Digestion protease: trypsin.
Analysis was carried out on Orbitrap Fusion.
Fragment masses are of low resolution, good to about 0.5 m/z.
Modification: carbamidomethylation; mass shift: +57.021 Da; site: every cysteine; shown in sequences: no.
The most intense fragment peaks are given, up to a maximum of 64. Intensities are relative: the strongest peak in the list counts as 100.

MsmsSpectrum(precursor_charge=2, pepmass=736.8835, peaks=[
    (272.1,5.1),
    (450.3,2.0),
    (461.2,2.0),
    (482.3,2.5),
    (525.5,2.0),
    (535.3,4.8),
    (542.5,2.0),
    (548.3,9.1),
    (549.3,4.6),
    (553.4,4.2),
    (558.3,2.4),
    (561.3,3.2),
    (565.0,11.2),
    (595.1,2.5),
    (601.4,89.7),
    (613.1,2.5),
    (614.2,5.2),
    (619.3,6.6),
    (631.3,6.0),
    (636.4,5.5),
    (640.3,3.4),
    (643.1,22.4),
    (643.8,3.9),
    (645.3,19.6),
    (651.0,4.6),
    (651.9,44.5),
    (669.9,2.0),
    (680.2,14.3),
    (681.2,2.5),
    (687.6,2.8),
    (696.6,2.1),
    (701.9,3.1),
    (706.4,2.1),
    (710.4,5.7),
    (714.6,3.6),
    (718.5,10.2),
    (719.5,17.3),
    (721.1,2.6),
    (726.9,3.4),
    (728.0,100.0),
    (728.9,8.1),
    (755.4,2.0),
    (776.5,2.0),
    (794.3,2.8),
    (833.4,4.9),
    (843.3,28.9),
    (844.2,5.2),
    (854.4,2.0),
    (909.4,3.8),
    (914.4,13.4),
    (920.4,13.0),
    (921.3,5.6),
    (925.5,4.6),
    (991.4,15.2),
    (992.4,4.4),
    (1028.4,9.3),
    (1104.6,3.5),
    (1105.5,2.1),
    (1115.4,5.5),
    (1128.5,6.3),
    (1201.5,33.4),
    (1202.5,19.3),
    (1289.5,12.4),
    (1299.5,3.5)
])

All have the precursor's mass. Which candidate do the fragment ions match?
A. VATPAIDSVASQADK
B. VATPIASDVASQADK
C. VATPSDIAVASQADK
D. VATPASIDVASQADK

B
The b and y ions that match come to 15 for A, 19 for B, 13 for C and 15 for D.

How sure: 0.99
Labelled peaks:
m/z 272.1: b3
m/z 461.2: y4
m/z 482.3: b5
m/z 525.5: a6
m/z 535.3: b6-18
m/z 548.3: y5
m/z 553.4: b6
m/z 601.4: y12(2+)
m/z 619.3: y6
m/z 640.3: b7
m/z 643.1: y13-18(2+)
m/z 651.9: y13(2+)
m/z 718.5: y7
m/z 728.0: parent-18(2+)
m/z 755.4: b8
m/z 833.4: y8
m/z 854.4: b9
m/z 920.4: y9
m/z 921.3: y9 isotope
m/z 925.5: b10
m/z 991.4: y10
m/z 992.4: y10 isotope
m/z 1104.6: y11
m/z 1105.5: y11 isotope
m/z 1201.5: y12
m/z 1202.5: y12 isotope